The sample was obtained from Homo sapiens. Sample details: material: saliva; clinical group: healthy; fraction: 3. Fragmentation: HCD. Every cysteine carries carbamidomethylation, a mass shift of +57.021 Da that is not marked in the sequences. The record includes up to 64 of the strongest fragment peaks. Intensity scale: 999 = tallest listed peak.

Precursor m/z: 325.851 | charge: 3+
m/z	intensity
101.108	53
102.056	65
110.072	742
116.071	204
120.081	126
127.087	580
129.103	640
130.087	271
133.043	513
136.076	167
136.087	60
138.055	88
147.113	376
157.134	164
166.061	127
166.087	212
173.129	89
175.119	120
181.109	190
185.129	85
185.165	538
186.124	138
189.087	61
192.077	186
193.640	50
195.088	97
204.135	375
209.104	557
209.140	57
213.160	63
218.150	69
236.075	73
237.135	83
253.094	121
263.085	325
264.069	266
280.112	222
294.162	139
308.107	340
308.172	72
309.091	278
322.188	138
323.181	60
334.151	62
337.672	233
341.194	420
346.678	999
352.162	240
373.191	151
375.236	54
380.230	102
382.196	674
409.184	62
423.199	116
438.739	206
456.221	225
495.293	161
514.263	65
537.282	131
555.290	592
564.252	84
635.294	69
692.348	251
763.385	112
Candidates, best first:
#1 VIAHVDHGK: 70%
#2 VLAHVDHGK: 30%
The sequence fits with Ile and with Leu.
Peak identities for the leading candidate:
101.108	53	imm K
102.056	65	unknown
110.072	742	imm H
116.071	204	unknown
120.081	126	unknown
127.087	580	unknown
129.103	640	y1-H2O
130.087	271	y1-NH3
133.043	513	unknown
136.076	167	unknown
136.087	60	unknown
138.055	88	unknown
147.113	376	y1
157.134	164	internal IA-CO
166.061	127	unknown
166.087	212	unknown
173.129	89	unknown
175.119	120	unknown
181.109	190	internal AH-CO
185.129	85	internal IA
185.165	538	a2
186.124	138	y2-H2O
189.087	61	unknown
192.077	186	unknown
193.640	50	unknown
195.088	97	internal HG
204.135	375	y2
209.104	557	internal AH
209.140	57	internal HV-CO
213.160	63	b2
218.150	69	unknown
236.075	73	unknown
237.135	83	internal HV
253.094	121	internal DH
263.085	325	unknown
264.069	266	unknown
280.112	222	unknown
294.162	139	unknown
308.107	340	unknown
308.172	72	internal AHV
309.091	278	unknown
322.188	138	internal IAH
323.181	60	y3-H2O
334.151	62	unknown
337.672	233	y6-H2O++
341.194	420	y3
346.678	999	y6++
352.162	240	internal HVD
373.191	151	y7-H2O++
375.236	54	unknown
380.230	102	unknown
382.196	674	y7++
409.184	62	internal VDHG
423.199	116	internal AHVD
438.739	206	y8++
456.221	225	y4
495.293	161	unknown
514.263	65	unknown
537.282	131	y5-H2O
555.290	592	y5
564.252	84	unknown
635.294	69	unknown
692.348	251	y6
763.385	112	y7